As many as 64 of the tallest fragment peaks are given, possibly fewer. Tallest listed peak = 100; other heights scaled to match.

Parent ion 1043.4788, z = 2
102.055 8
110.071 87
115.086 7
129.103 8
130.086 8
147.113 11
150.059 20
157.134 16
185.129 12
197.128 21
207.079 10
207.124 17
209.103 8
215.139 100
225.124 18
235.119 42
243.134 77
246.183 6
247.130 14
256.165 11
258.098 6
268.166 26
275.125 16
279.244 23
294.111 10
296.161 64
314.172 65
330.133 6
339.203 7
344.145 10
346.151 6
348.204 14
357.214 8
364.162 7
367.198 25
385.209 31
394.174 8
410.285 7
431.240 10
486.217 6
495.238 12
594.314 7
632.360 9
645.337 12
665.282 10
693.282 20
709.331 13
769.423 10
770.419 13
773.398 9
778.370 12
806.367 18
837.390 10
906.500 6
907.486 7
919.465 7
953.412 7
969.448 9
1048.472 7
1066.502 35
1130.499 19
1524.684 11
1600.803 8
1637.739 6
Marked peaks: 150.059 [y1+ +M], 207.079 [y2+ +G], 294.111 [y3+ +S], 1130.499 [y11+], 243.134 [b2+ +EL], 314.172 [b3+ +A], 385.209 [b4+ +A], 969.448 [y10-CH4SO+], 1066.502 [y11-CH4SO+], 225.124 [b2-H2O+], 296.161 [b3-H2O+], 367.198 [b4-H2O+], 102.055 [a1+], 215.139 [a2+], 357.214 [a4+], 157.134 [internal LA-CO], 185.129 [internal LA], 207.124 [internal PH-CO], 235.119 [internal PH], 256.165 [internal LAA], 330.133 [internal DDV], 344.145 [internal IDD], 346.151 [internal EPH-H2O], 348.204 [internal PHL], 364.162 [internal EPH], 495.238 [internal PHLM[+15.9949]], 709.331 [internal PHLM[+15.9949]VD], 110.071 [imm. H]
Candidates:
1. ELAAIDDVEPHLM[+15.9949]VDGASGM 0.80

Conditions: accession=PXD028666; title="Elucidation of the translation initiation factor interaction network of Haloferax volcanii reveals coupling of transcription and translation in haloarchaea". The sample derives from Haloferax volcanii. The sample: material: cytoplasmic extract, nickel affinity eluate; extract: His6-tag co-affinity isolation, tryptic digest. Enzyme: trypsin. How were the spectra acquired? On LTQ Orbitrap Velos, using HCD.